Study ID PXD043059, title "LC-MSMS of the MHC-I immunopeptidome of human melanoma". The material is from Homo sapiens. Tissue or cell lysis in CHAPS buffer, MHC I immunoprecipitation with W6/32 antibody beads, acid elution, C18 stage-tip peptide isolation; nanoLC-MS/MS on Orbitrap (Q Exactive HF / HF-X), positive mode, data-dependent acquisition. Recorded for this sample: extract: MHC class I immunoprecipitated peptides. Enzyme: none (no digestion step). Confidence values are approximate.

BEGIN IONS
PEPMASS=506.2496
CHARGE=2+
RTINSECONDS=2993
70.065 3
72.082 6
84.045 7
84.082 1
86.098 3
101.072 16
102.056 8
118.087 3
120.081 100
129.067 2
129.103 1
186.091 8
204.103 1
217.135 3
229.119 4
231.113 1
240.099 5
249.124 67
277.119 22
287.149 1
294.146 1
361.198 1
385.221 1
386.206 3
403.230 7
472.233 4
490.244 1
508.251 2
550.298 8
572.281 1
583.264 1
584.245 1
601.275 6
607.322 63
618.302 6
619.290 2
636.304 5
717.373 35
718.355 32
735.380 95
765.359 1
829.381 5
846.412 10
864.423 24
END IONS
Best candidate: FEQGFREV (0.99)
Elemental formula: C46H66N12O14
Mass error: +2.5 ppm
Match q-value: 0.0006
Precursor neutral mass: 1010.485 Da
Residues the ladder does not order: R6-E7
Peaks accounted for: y1 = 118.09 | y3 = 403.23 | y4 = 550.30 | y5 = 607.32 | y6 = 735.38 | y7 = 864.42 | b2 = 277.12 | y2-H2O = 229.12 | y3-H2O = 385.22 | y3-NH3 = 386.21 | y6-H2O = 717.37 | y6-NH3 = 718.36 | y7-H2O = 846.41 | a2 = 249.12 | internal-GFR = 361.20 | internal-GFRE = 490.24 | imm. V = 72.08 | imm. E-H2O = 84.05 | imm. Q = 101.07 | imm. E = 102.06 | imm. F = 120.08